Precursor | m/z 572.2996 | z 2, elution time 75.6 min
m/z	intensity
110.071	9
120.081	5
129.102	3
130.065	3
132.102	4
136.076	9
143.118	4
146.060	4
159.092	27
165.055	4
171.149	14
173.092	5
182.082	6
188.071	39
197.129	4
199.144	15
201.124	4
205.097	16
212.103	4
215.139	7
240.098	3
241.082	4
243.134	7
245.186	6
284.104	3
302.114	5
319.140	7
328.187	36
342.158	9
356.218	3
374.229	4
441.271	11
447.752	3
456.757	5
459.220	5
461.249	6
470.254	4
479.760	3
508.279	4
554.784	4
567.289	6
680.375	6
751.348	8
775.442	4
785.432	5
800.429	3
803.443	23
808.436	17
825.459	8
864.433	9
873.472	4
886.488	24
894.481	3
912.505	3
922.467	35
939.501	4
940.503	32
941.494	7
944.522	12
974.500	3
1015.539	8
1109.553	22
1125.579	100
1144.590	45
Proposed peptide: QEGLRIQNW
Confidence: 99%
Chemical formula: C50H78N16O15
Monoisotopic mass: 1142.5833 Da
Share of listed intensity explained: 26%
Backbone bonds with an ion: 4 of 8
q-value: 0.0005
Protein match: Cyclic GMP-AMP synthase (CGAS, Q8N884)
Location: 335-343
Protein's organism: Homo sapiens
Peaks accounted for: 159.092 imm. W | 205.097 y1 | 240.098 b2-H2O | 241.082 b2-NH3 | 302.114 y2-NH3 | 319.140 y2 | 461.249 b8-H2O++ | 470.254 b8++ | 567.289 b5-NH3 | 680.375 b6-NH3 | 808.436 b7-NH3 | 825.459 b7 | 886.488 y7 | 922.467 b8-NH3 | 939.501 b8 | 1015.539 y8

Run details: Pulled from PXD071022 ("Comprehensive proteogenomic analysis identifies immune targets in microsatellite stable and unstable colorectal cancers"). Sample: Homo sapiens. Sample conditions: material: primary tumor tissue (large intestine); clinical group: colorectal adenocarcinoma; extract: HLA class I peptides (W6/32 immunoprecipitation). The peptides were not produced by a protease digestion step. The instrument in this experiment was Orbitrap Ascend.